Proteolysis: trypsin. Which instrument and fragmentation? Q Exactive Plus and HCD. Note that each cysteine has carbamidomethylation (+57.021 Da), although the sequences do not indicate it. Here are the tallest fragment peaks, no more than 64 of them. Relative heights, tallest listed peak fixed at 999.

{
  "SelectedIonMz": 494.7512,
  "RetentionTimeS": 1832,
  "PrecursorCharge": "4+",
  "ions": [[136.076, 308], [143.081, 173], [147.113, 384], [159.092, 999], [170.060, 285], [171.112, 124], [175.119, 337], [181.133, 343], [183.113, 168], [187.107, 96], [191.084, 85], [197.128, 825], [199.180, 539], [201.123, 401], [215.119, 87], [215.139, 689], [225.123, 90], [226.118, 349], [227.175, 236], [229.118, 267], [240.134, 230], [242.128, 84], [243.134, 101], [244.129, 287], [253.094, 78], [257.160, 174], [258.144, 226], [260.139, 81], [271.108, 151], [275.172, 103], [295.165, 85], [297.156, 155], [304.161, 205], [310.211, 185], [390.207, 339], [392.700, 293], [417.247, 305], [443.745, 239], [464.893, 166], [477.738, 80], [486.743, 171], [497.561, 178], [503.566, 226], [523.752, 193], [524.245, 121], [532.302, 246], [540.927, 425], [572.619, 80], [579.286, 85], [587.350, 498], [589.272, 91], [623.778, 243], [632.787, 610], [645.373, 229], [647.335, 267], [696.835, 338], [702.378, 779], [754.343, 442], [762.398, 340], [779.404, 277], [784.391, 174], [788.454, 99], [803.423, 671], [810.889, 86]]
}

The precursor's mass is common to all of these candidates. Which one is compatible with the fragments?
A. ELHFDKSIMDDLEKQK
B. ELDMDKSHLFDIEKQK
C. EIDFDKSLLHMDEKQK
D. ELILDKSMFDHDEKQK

Answer D: ELILDKSMFDHDEKQK. Matched b and y ions by option: 4 for A, 4 for B, 5 for C and 15 for D.

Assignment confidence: 99%
Assigned peaks: 147.113 -> y1, 215.139 -> a2, 225.123 -> b2-H2O, 243.134 -> b2, 257.160 -> y2-H2O, 258.144 -> y2-NH3, 275.172 -> y2, 392.700 -> y6^2, 464.893 -> y11^3, 523.752 -> y8^2, 532.302 -> y4, 540.927 -> y13^3, 589.272 -> y9^2, 623.778 -> y10-H2O^2, 632.787 -> y10^2, 647.335 -> y5, 696.835 -> y11^2, 754.343 -> y12^2, 784.391 -> y6, 810.889 -> y13^2